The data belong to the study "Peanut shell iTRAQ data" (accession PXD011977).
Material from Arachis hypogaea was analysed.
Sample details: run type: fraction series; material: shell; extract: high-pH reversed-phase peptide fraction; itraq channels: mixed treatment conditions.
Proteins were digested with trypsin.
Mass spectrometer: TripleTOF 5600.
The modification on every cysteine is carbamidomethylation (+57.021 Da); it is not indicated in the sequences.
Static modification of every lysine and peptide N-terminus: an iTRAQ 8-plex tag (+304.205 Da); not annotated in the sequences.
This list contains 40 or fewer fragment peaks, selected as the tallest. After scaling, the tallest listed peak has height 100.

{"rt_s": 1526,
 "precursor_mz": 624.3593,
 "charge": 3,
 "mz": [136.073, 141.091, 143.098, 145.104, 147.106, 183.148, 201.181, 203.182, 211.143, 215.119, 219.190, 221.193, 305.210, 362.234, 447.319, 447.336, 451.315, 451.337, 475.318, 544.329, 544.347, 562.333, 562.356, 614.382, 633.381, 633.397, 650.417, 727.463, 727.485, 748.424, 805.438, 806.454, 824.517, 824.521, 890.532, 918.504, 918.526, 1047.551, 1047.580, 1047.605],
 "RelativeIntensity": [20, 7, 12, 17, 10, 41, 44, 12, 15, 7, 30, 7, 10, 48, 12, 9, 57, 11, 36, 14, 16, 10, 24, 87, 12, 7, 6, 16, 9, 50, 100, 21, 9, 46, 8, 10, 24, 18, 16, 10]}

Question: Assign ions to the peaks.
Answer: internal-PL-CO (183.148); internal-PL (211.143); intact tag (305.210); b1 (362.234); a2 (447.319); y1 (451.315); b2 (475.318); b3-H2O (544.347); y7^2+ (562.333); b3 (562.356); y2 (614.382); b4 (633.381); y3 (727.463); b5 (748.424); b6 (805.438); y4 (824.517); b7 (918.526); b8 (1047.551)

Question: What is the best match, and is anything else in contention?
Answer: GLSADGIEPLYK
ID confidence: very high